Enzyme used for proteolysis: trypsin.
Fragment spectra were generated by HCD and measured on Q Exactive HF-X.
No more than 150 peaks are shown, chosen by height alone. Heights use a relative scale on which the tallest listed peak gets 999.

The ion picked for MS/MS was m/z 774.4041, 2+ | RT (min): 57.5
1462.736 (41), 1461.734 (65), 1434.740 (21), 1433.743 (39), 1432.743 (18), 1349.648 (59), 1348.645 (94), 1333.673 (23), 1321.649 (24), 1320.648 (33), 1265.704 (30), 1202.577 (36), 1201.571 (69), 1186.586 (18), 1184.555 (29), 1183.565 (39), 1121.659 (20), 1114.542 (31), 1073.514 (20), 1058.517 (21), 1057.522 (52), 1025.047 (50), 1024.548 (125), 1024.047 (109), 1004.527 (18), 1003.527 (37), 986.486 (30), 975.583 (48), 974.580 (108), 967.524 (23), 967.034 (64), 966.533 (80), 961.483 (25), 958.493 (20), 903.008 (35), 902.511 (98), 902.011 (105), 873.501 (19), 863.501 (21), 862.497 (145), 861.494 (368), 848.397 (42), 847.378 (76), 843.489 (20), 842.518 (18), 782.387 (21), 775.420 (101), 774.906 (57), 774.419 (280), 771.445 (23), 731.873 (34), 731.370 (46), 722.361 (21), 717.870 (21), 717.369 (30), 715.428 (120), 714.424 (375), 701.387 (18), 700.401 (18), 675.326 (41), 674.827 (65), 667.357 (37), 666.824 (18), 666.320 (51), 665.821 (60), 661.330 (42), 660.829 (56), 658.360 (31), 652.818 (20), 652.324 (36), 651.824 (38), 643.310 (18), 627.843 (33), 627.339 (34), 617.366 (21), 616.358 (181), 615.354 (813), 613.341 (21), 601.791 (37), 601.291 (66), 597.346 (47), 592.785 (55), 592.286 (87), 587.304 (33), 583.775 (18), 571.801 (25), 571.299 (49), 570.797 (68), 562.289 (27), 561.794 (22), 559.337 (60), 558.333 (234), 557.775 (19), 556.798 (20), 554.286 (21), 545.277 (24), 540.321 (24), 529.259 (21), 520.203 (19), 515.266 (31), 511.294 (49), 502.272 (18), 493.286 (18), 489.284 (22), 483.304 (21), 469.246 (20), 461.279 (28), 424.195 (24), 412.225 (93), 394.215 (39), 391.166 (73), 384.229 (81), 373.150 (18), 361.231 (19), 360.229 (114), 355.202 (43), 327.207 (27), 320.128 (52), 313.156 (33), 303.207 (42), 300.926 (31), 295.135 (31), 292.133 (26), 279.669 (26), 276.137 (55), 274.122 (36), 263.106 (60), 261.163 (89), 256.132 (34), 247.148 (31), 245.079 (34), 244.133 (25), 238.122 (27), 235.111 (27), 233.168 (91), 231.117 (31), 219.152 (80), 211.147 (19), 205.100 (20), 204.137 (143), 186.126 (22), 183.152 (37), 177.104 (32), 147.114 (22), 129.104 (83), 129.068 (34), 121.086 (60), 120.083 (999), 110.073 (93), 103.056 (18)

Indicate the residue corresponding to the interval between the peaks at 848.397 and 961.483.
Observed difference: 113.086. Matching residue: leucine or isoleucine (L/I). Residue mass: 113.084.

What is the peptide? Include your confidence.
KDTEILAMTHLFE
Probability correct: 98%
Alternatives: none

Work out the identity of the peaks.
110.073 → imm(H)
120.083 → imm(F)
121.086 → imm(F) 13C
244.133 → b2
295.135 → y2
502.272 → b9 2+
545.277 → y4
561.794 → b10-H2O 2+
562.289 → b10-NH3 2+
570.797 → b10 2+
571.299 → b10 2+ 13C
571.801 → b10 2+ 13C2
587.304 → b5
627.339 → b11 2+
627.843 → b11 2+ 13C
700.401 → b6
771.445 → b7
848.397 → y7
961.483 → y8
986.486 → b9-NH3
1003.527 → b9
1004.527 → b9 13C

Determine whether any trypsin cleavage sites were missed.
1, namely after K1.

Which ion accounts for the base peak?
Ion imm(F) is the peak at m/z 120.083: the immonium ion of phenylalanine.